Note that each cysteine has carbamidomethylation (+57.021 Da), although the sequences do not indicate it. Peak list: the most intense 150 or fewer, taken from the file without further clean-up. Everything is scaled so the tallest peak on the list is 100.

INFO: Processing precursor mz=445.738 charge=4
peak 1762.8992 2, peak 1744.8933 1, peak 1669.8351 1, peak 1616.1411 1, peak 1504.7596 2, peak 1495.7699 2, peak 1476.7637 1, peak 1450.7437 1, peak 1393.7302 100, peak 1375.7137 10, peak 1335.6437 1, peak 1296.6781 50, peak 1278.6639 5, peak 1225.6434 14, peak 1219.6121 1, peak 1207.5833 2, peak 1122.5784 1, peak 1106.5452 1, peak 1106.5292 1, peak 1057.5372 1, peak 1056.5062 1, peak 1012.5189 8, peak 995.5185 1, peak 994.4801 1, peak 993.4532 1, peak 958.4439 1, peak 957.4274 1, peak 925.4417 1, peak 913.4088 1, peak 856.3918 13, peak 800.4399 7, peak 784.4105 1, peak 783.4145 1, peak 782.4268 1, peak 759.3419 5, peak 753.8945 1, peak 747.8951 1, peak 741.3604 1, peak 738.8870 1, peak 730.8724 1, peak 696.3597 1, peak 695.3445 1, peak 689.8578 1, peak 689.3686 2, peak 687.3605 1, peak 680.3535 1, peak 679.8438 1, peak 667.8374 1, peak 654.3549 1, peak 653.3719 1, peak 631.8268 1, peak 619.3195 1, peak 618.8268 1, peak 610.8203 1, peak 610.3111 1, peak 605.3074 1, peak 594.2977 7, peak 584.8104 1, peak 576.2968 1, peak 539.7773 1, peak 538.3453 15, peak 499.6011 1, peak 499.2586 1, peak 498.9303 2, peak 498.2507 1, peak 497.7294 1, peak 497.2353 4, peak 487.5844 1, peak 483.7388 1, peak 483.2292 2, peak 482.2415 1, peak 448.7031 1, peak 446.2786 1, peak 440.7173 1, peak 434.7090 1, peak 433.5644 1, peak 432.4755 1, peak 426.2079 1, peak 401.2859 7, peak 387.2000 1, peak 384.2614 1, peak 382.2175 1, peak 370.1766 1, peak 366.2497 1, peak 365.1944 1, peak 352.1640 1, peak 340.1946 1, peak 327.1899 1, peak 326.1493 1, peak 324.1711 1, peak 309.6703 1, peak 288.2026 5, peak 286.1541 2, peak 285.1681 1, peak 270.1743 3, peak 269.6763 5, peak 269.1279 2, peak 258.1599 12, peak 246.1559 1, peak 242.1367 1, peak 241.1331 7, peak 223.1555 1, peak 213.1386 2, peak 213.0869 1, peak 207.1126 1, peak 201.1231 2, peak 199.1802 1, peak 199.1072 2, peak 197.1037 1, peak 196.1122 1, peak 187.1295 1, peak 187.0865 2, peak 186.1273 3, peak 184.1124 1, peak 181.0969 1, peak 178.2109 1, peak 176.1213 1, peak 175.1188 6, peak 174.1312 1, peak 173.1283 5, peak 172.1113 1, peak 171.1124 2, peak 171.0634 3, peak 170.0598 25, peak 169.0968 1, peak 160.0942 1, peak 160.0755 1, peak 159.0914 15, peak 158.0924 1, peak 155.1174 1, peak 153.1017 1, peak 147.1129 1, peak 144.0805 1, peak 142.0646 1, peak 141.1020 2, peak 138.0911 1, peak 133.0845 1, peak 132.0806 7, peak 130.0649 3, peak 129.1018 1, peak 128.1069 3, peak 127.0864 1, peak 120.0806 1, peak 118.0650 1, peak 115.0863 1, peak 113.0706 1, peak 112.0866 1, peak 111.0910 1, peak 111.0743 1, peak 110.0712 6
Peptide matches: {"WVTPAGRPDFDHLLR": "99%"}
Monoisotopic mass: 1778.9216 Da | Explained intensity: 69%
Assigned peaks: 175.1188 y1, 288.2026 y2, 401.2859 y3, 538.3453 y4, 269.6763 y4 2+, 653.3719 y5, 327.1899 y5 2+, 800.4399 y6, 1012.5189 y8, 584.8104 y9 2+, 1225.6434 y10, 1296.6781 y11, 1393.7302 y12, 747.8951 y13 2+, 498.9303 y13 3+, 286.1541 b2, 387.2000 b3, 498.2507 b13 3+, 158.0924 y1-NH3, 384.2614 y3-NH3, 782.4268 y6-H2O, 783.4145 y6-NH3, 576.2968 y9-NH3 2+, 1278.6639 y11-H2O, 1375.7137 y12-H2O, 1476.7637 y13-H2O, 738.8870 y13-H2O 2+, 594.2977 b6-H2O, 482.2415 b9-NH3 2+, 258.1599 a2, 141.1020 int. PA-CO, 169.0968 int. PA, 171.1124 int. TP-CO, 173.1283 int. VT-CO, 181.0969 int. TP-H2O, 199.1072 int. TP, 201.1231 int. VT, 213.0869 int. PD, 285.1681 int. AGR, 382.2175 int. PAGR, 426.2079 int. GRPD, 110.0712 H immonium, 112.0866 R-NH3 immonium, 120.0806 F immonium, 159.0914 W immonium, 111.0743 H immonium M+1, 160.0942 W immonium M+1, 174.1312 int. VT-CO M+1, 176.1213 y1 M+1

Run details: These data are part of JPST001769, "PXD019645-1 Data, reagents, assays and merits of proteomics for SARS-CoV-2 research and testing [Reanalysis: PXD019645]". Protease: trypsin. Data acquired on Orbitrap Fusion Lumos.